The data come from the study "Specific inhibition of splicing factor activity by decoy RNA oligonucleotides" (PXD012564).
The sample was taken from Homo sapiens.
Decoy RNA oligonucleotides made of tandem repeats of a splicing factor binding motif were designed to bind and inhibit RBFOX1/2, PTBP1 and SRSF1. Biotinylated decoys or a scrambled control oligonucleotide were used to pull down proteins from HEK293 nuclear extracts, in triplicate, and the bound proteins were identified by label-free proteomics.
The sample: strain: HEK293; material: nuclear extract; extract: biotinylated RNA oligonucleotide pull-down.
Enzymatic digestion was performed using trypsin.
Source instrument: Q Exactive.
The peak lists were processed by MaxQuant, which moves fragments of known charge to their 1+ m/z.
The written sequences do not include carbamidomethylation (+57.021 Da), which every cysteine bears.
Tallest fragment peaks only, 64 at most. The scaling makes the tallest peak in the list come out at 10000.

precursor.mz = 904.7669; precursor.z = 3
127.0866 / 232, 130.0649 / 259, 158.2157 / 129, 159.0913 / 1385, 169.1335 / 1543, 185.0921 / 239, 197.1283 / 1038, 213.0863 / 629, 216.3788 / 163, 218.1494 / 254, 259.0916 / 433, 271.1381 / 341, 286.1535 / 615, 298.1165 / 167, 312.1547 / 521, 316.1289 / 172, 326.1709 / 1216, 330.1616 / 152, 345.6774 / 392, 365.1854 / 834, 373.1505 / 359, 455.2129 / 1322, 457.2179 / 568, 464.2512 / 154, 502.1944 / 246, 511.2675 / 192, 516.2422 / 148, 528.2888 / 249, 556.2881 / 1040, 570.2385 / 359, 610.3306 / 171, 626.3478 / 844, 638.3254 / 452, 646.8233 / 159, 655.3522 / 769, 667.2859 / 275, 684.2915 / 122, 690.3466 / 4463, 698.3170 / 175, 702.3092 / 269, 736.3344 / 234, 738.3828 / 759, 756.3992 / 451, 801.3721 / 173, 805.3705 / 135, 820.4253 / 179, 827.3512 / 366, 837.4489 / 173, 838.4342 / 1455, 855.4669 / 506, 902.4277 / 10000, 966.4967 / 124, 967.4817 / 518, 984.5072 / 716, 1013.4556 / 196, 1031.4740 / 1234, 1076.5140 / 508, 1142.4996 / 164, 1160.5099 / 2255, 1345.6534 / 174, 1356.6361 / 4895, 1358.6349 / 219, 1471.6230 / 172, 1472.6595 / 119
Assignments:
ion	m/z
y2 +AK	218.1494
y3 +M(+15.99)	365.1854
y4 +V	464.2512
y6 +PE	690.3466
y6 2+	345.6774
y7 +D	805.3705
y8 +P	902.4277
y9 +E	1031.4740
y9 2+	516.2422
y10 +E	1160.5099
y13 2+ +DPV	736.3344
b2 +VW	286.1535
b4 +GN	457.2179
b5 +V	556.2881
b6 +V	655.3522
b7 +T	756.3992
b8 +V	855.4669
b9 +E	984.5072
b12 +WAD	1356.6361
y6-CH4SO	626.3478
y9-H2O	1013.4556
y10-H2O	1142.4996
b6-NH3	638.3254
b7-H2O	738.3828
b8-H2O	837.4489
b8-NH3	838.4342
b9-H2O	966.4967
b9-NH3	967.4817
a5	528.2888
internal PV-CO	169.1335
internal DP-CO	185.0921
internal PV	197.1283
internal DP	213.0863
internal EE	259.0916
internal GNV	271.1381
internal EW-H2O	298.1165
internal DPV	312.1547
internal EW	316.1289
internal PVE	326.1709
internal WAD	373.1505
internal PVEE	455.2129
internal EWAD	502.1944
W immonium	159.0913
Plausible peptides:
1) VWGNVVTVEWADPVEEPDPEVM(+15.99)AK - confident, 99%
Calculated mass: 2711.2789 Da | Bonds covered: 17 of 23 | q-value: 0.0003 | Protein match: Heterogeneous nuclear ribonucleoprotein R (HNRNPR, O43390) | Location: 316-339